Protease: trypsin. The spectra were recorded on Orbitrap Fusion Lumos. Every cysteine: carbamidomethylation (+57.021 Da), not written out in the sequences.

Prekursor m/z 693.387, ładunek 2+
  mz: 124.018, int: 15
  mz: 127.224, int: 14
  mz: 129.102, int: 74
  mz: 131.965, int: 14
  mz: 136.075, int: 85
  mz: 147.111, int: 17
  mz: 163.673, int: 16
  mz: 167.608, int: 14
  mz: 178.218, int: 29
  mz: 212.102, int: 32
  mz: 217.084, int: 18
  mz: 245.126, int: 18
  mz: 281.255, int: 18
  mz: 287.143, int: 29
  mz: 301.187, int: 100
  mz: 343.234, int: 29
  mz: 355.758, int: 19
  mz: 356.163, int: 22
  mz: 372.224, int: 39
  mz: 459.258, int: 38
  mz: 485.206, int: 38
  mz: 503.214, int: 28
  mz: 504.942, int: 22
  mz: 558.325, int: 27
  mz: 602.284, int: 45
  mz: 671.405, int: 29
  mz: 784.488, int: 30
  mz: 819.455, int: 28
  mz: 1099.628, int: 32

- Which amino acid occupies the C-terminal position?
  Lysine [K].

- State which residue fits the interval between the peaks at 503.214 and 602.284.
  The peaks are 99.070 apart, matching valine (V) with residue mass 99.068.

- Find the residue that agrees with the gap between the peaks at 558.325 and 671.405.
  Here the gap is 113.080, a match for leucine or isoleucine (L/I) with its residue mass of 113.084.

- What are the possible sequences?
  (+42.01)-MLSEVLLVSAPGK
Reliability: 0.99
Other possibilities: -

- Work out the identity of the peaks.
  301.19	y3
129.10	y1-H2O
602.28	b5
372.22	y4
485.21	b4-H2O
459.26	y5
1099.63	y11
784.49	y8
287.14	b2
671.41	y7
503.21	b4
558.33	y6
356.16	b3-H2O
147.11	y1

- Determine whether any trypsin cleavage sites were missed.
  Missed cleavages: none.

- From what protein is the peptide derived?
  Mevalonate kinase (MVK, Q03426), residues 1 to 13.